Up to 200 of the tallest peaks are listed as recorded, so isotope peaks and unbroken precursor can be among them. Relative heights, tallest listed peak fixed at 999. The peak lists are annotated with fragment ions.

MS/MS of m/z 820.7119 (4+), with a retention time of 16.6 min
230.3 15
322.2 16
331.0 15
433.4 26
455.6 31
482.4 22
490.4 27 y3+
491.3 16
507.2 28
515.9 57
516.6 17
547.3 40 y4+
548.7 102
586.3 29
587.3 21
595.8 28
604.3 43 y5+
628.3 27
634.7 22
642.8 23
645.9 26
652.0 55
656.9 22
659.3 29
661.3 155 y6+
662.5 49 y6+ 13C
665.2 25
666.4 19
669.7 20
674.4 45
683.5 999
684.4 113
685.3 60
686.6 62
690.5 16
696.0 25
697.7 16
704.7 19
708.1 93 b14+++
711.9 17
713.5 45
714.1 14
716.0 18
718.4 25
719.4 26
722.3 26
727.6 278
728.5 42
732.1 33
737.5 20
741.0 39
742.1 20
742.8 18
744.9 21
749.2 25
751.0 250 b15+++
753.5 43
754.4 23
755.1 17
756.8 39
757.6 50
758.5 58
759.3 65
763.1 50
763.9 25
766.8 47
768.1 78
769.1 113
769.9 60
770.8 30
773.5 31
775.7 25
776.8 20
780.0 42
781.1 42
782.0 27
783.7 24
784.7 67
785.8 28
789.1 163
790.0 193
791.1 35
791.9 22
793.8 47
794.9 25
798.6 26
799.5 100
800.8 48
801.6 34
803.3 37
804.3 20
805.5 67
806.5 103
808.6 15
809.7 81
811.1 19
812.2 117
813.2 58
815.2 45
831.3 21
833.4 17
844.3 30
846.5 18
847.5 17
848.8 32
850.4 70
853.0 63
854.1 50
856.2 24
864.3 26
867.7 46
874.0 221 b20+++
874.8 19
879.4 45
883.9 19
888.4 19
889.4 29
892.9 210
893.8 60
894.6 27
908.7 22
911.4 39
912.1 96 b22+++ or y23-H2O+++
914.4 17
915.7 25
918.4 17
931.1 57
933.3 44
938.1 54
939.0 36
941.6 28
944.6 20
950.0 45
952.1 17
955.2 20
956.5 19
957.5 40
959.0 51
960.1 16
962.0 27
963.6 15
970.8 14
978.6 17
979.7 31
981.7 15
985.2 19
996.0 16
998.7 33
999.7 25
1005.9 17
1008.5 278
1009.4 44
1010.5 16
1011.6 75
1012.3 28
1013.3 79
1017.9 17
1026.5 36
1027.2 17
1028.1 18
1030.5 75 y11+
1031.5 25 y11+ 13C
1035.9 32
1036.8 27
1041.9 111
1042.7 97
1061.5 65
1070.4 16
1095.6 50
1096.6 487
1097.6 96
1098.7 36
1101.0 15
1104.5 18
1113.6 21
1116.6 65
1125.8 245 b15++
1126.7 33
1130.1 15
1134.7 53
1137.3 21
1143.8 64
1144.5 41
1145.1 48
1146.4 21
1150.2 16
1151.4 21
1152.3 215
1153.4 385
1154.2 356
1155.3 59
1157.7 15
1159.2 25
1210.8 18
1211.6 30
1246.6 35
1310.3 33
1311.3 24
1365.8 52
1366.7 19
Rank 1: (tmt)-EAVGEK(tmt)K(tmt)EPQPSGPQPSGGAGGGGGK(tmt), probability 99%
Elemental formula: C130[13C]16H239N35[15N]4O45 | Precursor mass error: +4.7 ppm | Bonds covered: 6 of 25 | Protein's organism: Mus musculus | Measured neutral mass: 3278.818 Da | Stretches of unproven order: E1-P14, P16-A20, G24-K26

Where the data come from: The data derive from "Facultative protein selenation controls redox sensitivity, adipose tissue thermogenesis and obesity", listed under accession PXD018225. The sample was prepared from Mus musculus. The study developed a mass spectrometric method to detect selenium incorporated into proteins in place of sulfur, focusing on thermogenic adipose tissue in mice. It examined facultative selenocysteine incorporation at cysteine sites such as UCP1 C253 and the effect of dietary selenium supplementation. Digest: trypsin. Fragmentation by CID; spectra measured on LTQ Orbitrap Velos. Fragment m/z values are accurate only to about 0.5.